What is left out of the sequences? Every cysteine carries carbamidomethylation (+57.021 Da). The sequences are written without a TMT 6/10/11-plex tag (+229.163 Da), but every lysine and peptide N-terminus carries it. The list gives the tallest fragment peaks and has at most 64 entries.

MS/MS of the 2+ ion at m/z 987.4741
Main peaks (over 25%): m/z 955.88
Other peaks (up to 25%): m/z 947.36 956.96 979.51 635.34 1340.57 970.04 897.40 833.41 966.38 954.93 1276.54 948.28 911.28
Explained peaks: 635.34 = y5
Assignment: FNNNLSM[Oxidation]CLPEFSR (confidence 0.60); alternatively something else (confidence 0.40)

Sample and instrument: Sampled organism(s): Mus musculus. Sample details: material: liver; strain: Collaborative Cross inbred strains (mixed); mixed: 10 Collaborative Cross mice of both sexes plus pooled reference channel. Proteolysis was carried out with trypsin. MS instrument: Orbitrap Fusion Lumos | fragmentation: CID. Low-resolution MS/MS; allow 0.5 m/z on fragment masses.